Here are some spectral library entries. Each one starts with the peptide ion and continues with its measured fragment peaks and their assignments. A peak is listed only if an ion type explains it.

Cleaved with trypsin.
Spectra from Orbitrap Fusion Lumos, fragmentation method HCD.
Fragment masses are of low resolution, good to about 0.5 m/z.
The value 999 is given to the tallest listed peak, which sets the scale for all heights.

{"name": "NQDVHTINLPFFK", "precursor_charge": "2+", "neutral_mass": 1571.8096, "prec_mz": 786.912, "mz_array": [147.18,226.21,243.24,276.30,294.29,341.27,358.29,359.28,429.31,441.36,457.36,462.04,518.50,538.43,539.37,559.12,594.39,608.64,651.48,666.23,678.43,695.46,765.56,766.62,778.30,790.48,808.48,878.62,879.57,922.51,923.48,979.65,980.58,1007.59,1017.61,1018.60,1035.59,1036.57,1098.68,1116.69,1117.68,1215.72,1216.71,1279.71,1280.69,1330.78,1331.79], "intensity_array": [225,177,444,86,523,142,693,75,116,134,207,118,123,999,238,259,261,99,164,189,106,189,326,96,703,115,136,224,112,290,111,529,264,76,97,159,628,274,106,801,459,165,119,174,119,281,168], "ann": ["y1","b2-NH3","b2","y2-H2O","y2","b3-NH3","b3","b3 13C","a4","y3","b4","b8++","b9++","y4","y4 13C","y9++","b5","y10++","y5","y11++","b6-NH3","b6","y6","y6 13C","p-H2O++","b7-H2O","b7","y7","y7 13C","b8","b8 13C","y8","y8 13C","a9","b9-H2O","b9-NH3","b9","b9 13C","y9-H2O","y9","y9 13C","y10","y10 13C","b11","b11 13C","y11","y11 13C"]}
Confidence: high

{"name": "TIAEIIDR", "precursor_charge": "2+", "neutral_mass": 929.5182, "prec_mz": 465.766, "mz_array": [157.13,175.15,187.14,215.19,286.16,290.17,386.18,403.26,415.22,516.39,517.40,645.35,646.39,716.45,717.46], "intensity_array": [23,142,999,191,54,23,39,82,25,137,36,131,46,899,304], "ann": ["y1-H2O","y1","a2","b2","b3","y2","y3-NH3","y3","b4","y4","y4 13C","y5","y5 13C","y6","y6 13C"]}
Confidence: high